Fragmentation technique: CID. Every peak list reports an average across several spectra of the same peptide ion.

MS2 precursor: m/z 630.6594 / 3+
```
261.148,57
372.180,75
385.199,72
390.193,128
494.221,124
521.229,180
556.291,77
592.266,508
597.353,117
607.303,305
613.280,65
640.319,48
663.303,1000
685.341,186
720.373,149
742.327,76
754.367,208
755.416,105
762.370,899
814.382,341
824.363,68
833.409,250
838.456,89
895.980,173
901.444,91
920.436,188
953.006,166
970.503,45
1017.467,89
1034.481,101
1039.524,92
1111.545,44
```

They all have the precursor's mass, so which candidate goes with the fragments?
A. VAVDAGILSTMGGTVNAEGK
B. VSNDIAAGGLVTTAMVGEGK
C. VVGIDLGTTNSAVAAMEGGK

C.

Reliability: 99%
Assignments: 261.148 -> y3; 372.180 -> y4-H2O; 385.199 -> int VGID; 390.193 -> y4; 521.229 -> y5; 592.266 -> y6; 597.353 -> b6; 663.303 -> y7; 755.416 -> b8; 762.370 -> y8; 833.409 -> y9; 838.456 -> b9-H2O; 920.436 -> y10; 970.503 -> b10; 1017.467 -> y11-NH3; 1034.481 -> y11; 1039.524 -> b11-H2O; 1111.545 -> b12-NH3